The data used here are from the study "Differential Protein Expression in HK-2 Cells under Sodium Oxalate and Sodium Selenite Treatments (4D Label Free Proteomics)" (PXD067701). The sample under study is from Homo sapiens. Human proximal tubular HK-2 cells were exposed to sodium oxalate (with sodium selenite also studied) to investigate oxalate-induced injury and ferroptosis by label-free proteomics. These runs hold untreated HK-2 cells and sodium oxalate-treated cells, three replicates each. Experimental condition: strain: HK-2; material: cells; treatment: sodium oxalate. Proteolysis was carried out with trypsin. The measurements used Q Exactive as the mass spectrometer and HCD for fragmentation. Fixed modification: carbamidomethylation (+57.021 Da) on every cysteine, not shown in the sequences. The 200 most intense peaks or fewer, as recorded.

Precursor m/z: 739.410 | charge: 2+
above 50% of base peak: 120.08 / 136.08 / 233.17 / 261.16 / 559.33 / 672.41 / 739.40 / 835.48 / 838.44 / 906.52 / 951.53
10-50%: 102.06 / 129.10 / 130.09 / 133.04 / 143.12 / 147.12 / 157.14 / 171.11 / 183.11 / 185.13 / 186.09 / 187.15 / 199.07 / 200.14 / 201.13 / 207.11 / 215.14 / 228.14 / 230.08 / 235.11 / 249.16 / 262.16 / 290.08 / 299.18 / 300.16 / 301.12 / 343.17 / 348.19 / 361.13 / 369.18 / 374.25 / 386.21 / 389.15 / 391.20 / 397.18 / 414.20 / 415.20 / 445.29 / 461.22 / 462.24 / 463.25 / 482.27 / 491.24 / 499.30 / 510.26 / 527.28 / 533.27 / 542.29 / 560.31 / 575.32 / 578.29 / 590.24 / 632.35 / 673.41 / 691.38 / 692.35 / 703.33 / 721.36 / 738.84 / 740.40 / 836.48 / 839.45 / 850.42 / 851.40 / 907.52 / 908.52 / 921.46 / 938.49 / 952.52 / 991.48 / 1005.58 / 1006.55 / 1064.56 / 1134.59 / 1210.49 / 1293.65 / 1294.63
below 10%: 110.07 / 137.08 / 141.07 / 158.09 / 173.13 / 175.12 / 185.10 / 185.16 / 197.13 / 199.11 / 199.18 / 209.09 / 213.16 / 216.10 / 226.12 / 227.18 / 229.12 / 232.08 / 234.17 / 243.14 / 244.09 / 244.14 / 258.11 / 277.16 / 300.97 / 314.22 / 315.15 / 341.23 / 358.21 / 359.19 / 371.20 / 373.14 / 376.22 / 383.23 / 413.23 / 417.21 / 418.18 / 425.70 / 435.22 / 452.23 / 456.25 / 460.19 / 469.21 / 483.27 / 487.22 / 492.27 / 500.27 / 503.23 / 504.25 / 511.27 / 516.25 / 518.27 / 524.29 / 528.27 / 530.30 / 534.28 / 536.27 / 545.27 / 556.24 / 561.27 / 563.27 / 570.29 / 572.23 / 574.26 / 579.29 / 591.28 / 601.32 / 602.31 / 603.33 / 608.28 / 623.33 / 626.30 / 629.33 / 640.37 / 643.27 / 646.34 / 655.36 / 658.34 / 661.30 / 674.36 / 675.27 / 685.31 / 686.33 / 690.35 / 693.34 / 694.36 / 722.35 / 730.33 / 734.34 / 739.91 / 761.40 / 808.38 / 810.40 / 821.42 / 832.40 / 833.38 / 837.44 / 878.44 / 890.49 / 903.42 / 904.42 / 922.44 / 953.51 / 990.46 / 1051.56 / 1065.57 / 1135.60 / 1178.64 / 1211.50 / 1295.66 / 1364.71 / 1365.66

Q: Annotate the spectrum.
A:
951.53 y8+
838.44 y7+
120.08 imm F
739.40 prec++
414.20 b4+
578.29 y5+
129.10 y1-H2O+
952.52 y8+ iso1
527.28 b5+
374.25 IIF internal
157.14 a2+
185.13 b2+
839.45 y7+ iso1
147.12 y1+
1293.65 y11+
386.21 a4+
510.26 b5-NH3+
301.12 ADN internal
348.19 FLS internal
491.24 y4+
130.09 y1-NH3+
343.17 DNI internal
1364.71 y12+
579.29 y5+ iso1
1178.64 y10+
456.25 DNII internal
674.36 y12-NH3++
821.42 y7-NH3+
376.22 y3+
739.91 prec++ iso1
358.21 y3-H2O+
359.19 y3-NH3+
623.33 b6-NH3+
524.29 y9-NH3++
640.37 b6+

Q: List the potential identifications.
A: IADNIIFLSDQTK
How sure: firm
Runners-up: none

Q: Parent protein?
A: Single-stranded DNA-binding protein, mitochondrial (SSBP1, Q04837), residues 133 to 145.

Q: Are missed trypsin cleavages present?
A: No.

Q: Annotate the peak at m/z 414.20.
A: Peak m/z 414.20 -> b4+: the first 4 residues (IADN), charge 1+.